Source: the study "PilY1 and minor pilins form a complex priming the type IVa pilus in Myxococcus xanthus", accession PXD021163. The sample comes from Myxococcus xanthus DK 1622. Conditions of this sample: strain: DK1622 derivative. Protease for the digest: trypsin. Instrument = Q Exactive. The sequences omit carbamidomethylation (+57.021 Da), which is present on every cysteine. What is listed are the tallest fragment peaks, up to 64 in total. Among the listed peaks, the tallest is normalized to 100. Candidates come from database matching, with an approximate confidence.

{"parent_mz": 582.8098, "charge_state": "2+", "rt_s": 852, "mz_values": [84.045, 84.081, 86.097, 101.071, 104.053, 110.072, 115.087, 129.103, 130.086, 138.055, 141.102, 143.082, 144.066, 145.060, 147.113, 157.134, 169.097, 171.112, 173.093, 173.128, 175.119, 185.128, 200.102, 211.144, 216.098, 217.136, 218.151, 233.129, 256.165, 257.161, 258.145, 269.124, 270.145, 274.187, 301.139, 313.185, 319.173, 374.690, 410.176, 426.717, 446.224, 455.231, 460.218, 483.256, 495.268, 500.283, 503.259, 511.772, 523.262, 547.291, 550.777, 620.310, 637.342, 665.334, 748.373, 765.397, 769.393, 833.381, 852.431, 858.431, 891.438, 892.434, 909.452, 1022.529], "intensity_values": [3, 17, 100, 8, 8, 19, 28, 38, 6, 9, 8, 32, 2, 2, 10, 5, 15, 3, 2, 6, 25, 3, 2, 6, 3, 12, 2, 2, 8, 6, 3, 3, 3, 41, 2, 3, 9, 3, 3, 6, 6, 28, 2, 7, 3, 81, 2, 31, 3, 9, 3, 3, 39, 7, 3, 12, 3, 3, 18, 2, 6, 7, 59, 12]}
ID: AALGSQHPEVR
Conf.: 99%
Next best: none close
Formula: C49H81N17O16
Calculated mass: 1163.6047 Da
Matched intensity: 79%
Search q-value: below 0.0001
From protein: WD domain G-beta repeat/PBS lyase HEAT-like repeat protein (MXAN_0142, Q1DFZ8)
Precursor neutral mass: 1163.605 Da
Assignments: imm. L/I at 86.097 | y4 at 500.283 | y8 at 909.452 | y2 at 274.187 | y5 at 637.342 | b2 at 143.082 | y9^2 at 511.772 | a2 at 115.087 | y8^2 at 455.231 | y1 at 175.119 | imm. H at 110.072 | y7 at 852.431 | y9 at 1022.529 | y6 at 765.397 | y5^2 at 319.173 | y10^2 at 547.291 | b3 at 256.165 | imm. Q at 101.071 | y8-NH3 at 892.434 | b7 at 665.334 | y4-NH3 at 483.256 | b9 at 891.438 | b9^2 at 446.224 | y7^2 at 426.717 | y2-NH3 at 257.161 | internal-AL-CO at 157.134 | internal-SQ at 216.098 | internal-GSQH at 410.176 | internal-LGS at 258.145 | y6-NH3 at 748.373 | imm. E-H2O at 84.045 | b4 at 313.185 | internal-LG at 171.112 | y6-NH3^2 at 374.690 | internal-AL at 185.128 | y5-NH3 at 620.310 | y9-NH3^2 at 503.259 | internal-GS at 145.060